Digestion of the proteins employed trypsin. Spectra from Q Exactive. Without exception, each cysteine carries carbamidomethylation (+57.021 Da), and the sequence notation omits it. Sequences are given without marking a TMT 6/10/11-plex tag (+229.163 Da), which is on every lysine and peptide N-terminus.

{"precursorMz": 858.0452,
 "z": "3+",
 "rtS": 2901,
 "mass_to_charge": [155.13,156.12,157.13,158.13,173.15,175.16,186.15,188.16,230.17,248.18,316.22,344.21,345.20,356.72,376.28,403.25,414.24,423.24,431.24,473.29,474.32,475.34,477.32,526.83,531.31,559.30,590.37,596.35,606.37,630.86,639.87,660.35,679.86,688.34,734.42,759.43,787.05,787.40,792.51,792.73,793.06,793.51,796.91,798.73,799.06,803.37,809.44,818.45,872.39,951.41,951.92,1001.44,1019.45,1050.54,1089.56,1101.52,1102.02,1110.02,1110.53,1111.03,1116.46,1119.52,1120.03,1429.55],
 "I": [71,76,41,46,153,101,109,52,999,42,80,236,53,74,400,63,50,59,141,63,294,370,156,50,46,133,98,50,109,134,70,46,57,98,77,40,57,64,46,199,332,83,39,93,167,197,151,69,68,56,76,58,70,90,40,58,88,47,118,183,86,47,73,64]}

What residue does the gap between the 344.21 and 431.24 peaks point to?
A difference of 87.03 is observed; it matches serine (S), residue mass 87.03.

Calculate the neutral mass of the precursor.
2571.114 Da; that is (m/z − 1.00728) times 3.

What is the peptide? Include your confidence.
1. NSQEDS(+79.97)EDS(+79.97)EDKDVK - 0.99

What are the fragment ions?
230.17 -> tag ion, 316.22 -> a1, 344.21 -> b1, 376.28 -> y1, 403.25 -> a2, 431.24 -> b2, 474.32 -> y4 2+, 475.34 -> y2, 531.31 -> a3, 559.30 -> b3, 590.37 -> y3, 596.35 -> y6 2+, 630.86 -> y7-H3PO4 2+, 803.37 -> b5, 872.39 -> b6-H3PO4, 1001.44 -> b7-H3PO4, 1116.46 -> b8-H3PO4

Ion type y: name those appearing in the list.
y1, y2, y3, y4 and y6.